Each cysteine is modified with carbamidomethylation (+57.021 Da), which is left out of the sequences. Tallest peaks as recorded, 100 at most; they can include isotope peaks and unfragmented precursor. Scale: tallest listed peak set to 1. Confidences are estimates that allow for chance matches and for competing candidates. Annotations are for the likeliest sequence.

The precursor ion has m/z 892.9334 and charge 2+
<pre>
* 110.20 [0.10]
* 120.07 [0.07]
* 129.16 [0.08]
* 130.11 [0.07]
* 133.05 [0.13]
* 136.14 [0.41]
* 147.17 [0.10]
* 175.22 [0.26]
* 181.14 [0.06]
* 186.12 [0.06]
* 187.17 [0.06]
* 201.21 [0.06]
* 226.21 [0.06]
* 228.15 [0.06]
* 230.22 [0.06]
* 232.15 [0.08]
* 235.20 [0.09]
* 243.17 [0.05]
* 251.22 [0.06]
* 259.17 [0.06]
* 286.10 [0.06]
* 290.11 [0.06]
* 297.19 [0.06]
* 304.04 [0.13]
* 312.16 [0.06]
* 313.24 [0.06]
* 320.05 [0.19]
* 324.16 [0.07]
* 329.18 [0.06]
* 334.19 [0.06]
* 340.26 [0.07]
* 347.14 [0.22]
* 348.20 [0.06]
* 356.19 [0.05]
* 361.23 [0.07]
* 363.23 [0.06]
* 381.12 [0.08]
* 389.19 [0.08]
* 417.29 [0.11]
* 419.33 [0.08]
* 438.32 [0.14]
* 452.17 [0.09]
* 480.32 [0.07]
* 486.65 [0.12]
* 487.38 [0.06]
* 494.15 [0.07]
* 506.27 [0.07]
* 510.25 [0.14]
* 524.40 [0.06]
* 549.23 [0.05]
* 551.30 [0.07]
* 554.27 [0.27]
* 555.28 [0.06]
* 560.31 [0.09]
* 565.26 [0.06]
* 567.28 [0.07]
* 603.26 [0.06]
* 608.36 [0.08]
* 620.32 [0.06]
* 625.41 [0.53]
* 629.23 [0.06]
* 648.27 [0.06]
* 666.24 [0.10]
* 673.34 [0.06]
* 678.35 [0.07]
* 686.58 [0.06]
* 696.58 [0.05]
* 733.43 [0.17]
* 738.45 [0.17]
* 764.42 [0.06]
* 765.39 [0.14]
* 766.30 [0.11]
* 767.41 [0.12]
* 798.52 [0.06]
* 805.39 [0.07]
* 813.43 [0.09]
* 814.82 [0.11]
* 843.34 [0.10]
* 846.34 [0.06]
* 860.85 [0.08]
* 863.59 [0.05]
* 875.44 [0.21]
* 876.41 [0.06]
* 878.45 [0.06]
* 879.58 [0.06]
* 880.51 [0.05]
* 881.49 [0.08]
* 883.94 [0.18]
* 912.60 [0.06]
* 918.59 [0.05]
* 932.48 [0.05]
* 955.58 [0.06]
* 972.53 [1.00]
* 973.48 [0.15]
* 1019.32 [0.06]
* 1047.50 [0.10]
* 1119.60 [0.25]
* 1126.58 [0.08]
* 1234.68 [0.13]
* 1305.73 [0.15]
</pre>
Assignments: 175.22 [y1 +R]; 304.04 [y2 +E]; 417.29 [y3 +L]; 554.27 [y4 +H]; 625.41 [y5 +A]; 738.45 [y6 +I]; 875.44 [y7 +H]; 438.32 [y7++]; 972.53 [y8 +P]; 1119.60 [y9 +F]; 560.31 [y9++]; 1234.68 [y10 +D]; 1305.73 [y11 +A]; 733.43 [y12++ +C]; 814.82 [y13++ +Y]; 843.34 [y14++ +G]; 320.05 [b3 +VGY]; 480.32 [b4 +C]; 551.30 [b5 +A]; 666.24 [b6 +D]; 813.43 [b7 +F]; 1047.50 [b9 +PH]; 286.10 [y2-H2O]; 608.36 [y5-NH3]; 955.58 [y8-NH3]; 648.27 [b6-H2O]; 129.16 [a2]; 452.17 [a4]; 883.94 [precursor-H2O++]; 110.20 [immonium H]; 120.07 [immonium F]; 136.14 [immonium Y]; 555.28 [y4 isotope]; 876.41 [y7 isotope]; 973.48 [y8 isotope]
ID: VGYCADFPHIAHLER
Assignment confidence: very high, 99%
PTMs: only the fixed ones
Chemical formula: C80H117N23O22S
Precursor error: +3.3 ppm
Intensity explained: 56%
Bonds covered: 14 of 14
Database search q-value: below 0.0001

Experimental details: Source species: Salmonella phage SPN3US. The sample: material: cells; medium: M9CA medium with glucose. Enzymatic digestion was performed using trypsin. Which instrument? Orbitrap Fusion Lumos. Low-resolution MS/MS; allow 0.5 m/z on fragment masses.